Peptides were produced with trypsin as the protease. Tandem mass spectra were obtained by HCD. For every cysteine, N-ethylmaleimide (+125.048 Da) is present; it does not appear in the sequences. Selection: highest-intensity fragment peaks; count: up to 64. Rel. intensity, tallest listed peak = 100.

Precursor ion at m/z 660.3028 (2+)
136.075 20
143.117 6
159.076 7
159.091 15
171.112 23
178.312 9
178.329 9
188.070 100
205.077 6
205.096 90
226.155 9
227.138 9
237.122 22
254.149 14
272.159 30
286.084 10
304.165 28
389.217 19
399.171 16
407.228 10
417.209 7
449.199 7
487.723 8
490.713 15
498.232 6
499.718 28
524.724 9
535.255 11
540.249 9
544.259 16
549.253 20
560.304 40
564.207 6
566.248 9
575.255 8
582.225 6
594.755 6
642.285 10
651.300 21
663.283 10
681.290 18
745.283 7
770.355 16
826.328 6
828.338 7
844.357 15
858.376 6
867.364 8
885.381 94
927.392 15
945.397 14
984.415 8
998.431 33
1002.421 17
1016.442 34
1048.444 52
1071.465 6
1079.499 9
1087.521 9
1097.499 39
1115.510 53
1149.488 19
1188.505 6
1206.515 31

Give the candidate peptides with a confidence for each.
LGTYDGHNGTVW
Estimated probability: 0.99
Also possible: n/a

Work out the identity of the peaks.
136.075 imm. Y, 143.117 a(2), 159.076 internal-GT, 159.091 imm. W, 171.112 b(2), 205.096 y(1), 254.149 b(3)-H2O, 272.159 b(3), 304.165 y(2), 417.209 b(4)-H2O, 449.199 b(9)-H2O++, 499.718 b(10)-H2O++, 524.724 y(9)++, 549.253 b(11)-H2O++, 566.248 y(10)-H2O++, 575.255 y(10)++, 594.755 y(11)-H2O++, 651.300 p-H2O++, 770.355 y(7), 858.376 b(8), 867.364 y(8)-H2O, 885.381 y(8), 998.431 b(10)-H2O, 1016.442 b(10), 1048.444 y(9), 1097.499 b(11)-H2O, 1115.510 b(11), 1149.488 y(10), 1188.505 y(11)-H2O, 1206.515 y(11)

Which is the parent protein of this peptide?
Eukaryotic translation initiation factor 3 subunit I (TIF34, A0A511KMB4, Rhodotorula toruloides), residues 45 to 56; the same sequence is also encoded elsewhere (other genes: 1).

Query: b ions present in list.
b2, b3, b8, b10 and b11.

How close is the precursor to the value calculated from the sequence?
Since the calculated m/z is 660.3044, the error works out to -2.4 ppm.

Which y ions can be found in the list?
y1, y2, y7, y8, y9, y10 and y11.